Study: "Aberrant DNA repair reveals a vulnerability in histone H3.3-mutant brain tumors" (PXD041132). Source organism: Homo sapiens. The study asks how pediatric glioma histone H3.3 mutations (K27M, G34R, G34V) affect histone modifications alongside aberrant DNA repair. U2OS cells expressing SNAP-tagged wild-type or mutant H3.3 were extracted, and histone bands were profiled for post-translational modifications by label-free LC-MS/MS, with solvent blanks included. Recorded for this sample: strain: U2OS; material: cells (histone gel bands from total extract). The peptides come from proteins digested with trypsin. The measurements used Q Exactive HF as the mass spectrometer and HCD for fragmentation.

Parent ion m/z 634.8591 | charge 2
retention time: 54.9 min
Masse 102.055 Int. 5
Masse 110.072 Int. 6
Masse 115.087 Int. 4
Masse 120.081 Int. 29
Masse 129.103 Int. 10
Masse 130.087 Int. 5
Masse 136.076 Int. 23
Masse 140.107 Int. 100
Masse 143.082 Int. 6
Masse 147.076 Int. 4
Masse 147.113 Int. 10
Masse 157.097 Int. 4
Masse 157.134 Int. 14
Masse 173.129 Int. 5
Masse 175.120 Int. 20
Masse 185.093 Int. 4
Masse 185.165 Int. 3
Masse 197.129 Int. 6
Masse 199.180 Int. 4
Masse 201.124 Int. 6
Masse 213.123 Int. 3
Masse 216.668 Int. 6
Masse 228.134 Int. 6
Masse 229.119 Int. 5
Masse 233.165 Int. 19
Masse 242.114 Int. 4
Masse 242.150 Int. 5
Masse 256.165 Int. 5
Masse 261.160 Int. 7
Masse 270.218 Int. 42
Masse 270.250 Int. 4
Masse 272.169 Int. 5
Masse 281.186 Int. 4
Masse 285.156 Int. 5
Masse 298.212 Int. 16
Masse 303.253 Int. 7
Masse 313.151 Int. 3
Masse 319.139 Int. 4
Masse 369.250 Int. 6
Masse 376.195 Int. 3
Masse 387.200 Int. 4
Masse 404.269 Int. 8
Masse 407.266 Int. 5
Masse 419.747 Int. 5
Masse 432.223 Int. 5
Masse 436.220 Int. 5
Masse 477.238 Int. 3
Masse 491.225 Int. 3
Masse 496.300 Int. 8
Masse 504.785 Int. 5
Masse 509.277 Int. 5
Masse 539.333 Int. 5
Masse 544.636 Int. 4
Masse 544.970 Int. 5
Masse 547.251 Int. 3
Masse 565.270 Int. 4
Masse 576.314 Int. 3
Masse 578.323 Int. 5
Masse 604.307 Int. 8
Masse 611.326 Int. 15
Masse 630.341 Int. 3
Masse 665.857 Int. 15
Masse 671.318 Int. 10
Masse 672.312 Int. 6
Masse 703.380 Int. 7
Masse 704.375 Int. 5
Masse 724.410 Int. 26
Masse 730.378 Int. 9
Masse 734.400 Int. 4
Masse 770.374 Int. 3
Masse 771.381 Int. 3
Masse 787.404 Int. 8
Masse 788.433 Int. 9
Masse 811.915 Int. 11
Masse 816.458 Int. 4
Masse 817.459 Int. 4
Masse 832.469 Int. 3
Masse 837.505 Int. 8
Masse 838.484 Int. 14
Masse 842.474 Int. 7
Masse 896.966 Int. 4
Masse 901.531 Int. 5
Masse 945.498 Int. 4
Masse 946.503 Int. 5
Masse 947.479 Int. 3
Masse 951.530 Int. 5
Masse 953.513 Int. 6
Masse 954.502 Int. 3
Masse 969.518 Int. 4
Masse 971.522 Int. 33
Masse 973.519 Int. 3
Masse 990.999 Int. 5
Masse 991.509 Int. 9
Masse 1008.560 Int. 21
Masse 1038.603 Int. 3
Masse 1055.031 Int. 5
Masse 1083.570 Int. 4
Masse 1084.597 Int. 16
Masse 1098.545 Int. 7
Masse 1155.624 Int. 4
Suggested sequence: LFGNILDK[+56.0262]HR
ID confidence: 90%
Modifications: propionylation on K8 | Chemical formula: C58H93N17O15 | Calculated monoisotopic mass: 1267.7037 Da | Bond coverage: 8 of 9 | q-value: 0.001 | Protein match: DNA (cytosine-5)-methyltransferase 1 (DNMT1, P26358) | Protein positions: 1565-1574 | Species: Homo sapiens | Observed mass: 1267.704 Da
Explained peaks:
110.072  immonium H
120.081  immonium F
175.120  y1
233.165  a2
261.160  b2
285.156  int(GNI)
319.139  int(FGN)
432.223  b4
496.300  y3
504.785  y8^2
578.323  y9^2
611.326  y4
724.410  y5
837.505  y6
951.530  y7
1008.560  y8
1155.624  y9